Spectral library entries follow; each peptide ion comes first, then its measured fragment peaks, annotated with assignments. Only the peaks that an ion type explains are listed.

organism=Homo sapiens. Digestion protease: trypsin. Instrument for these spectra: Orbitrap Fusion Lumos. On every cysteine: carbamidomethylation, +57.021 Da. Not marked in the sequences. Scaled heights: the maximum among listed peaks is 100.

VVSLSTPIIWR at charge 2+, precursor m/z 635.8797
171.150 | 70 (a2) / 173.129 | 11 (internal SL-CO) / 175.120 | 4 (y1) / 199.145 | 31 (b2) / 201.124 | 8 (internal SL) / 268.167 | 14 (b3-H2O) / 270.147 | 4 (internal SLS-H2O) / 286.178 | 18 (b3)
288.156 | 5 (internal SLS) / 342.714 | 4 (y5 2+) / 361.203 | 3 (y2) / 381.255 | 4 (b4-H2O) / 667.394 | 3 (y5-NH3) / 684.422 | 45 (y5) / 785.471 | 20 (y6) / 872.501 | 56 (y7)
985.586 | 16 (y8) / 1072.617 | 100 (y9) / 1171.700 | 3 (y10)
Certainty: 99%

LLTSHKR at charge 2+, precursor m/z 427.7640
175.119 | 12 (y1) / 199.181 | 54 (a2) / 227.176 | 15 (b2) / 264.155 | 5 (y4 2+) / 305.675 | 9 (y5-H2O 2+) / 314.681 | 19 (y5 2+) / 371.223 | 17 (y6 2+) / 418.760 | 7 (precursor-H2O 2+)
527.306 | 24 (y4) / 610.343 | 6 (y5-H2O) / 611.332 | 6 (y5-NH3) / 628.354 | 100 (y5) / 723.425 | 5 (y6-H2O) / 741.439 | 19 (y6)
Certainty: 99%

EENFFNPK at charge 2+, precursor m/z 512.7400
102.055 | 19 (a1) / 120.081 | 43 (imm. F) / 129.103 | 17 (y1-H2O) / 147.114 | 14 (y1) / 231.098 | 27 (a2) / 234.126 | 21 (internal NF-CO) / 241.083 | 32 (b2-H2O) / 244.167 | 100 (y2)
259.094 | 16 (b2) / 262.122 | 13 (internal NF) / 341.182 | 12 (y3-NH3) / 355.127 | 44 (b3-H2O) / 358.211 | 49 (y3) / 502.198 | 20 (b4-H2O) / 505.281 | 73 (y4) / 652.352 | 36 (y5)
749.372 | 16 (y6-NH3) / 766.394 | 46 (y6)
Certainty: 99%

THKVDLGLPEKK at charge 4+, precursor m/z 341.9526
110.072 | 14 (imm. H) / 129.103 | 100 (y1-H2O) / 130.087 | 17 (y1-NH3) / 147.113 | 31 (y1) / 239.115 | 40 (b2) / 251.157 | 33 (y4 2+) / 257.199 | 10 (y2-H2O) / 275.210 | 54 (y2)
355.201 | 18 (internal PEK) / 367.209 | 11 (b3) / 386.242 | 35 (y3-H2O) / 404.252 | 18 (y3) / 466.283 | 16 (b4) / 501.306 | 60 (y4) / 563.298 | 11 (b5-H2O) / 581.307 | 10 (b5)
751.414 | 21 (b7)
Certainty: 99%

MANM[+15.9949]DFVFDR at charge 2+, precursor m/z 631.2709
104.053 | 30 (imm. M) / 120.081 | 32 (imm. F) / 175.090 | 90 (a2) / 175.119 | 65 (y1) / 203.085 | 70 (b2) / 437.218 | 96 (y3) / 518.263 | 56 (y4-H2O) / 536.288 | 78 (y4)
683.355 | 83 (y5) / 798.381 | 100 (y6) / 945.428 | 57 (y7)
Certainty: 99%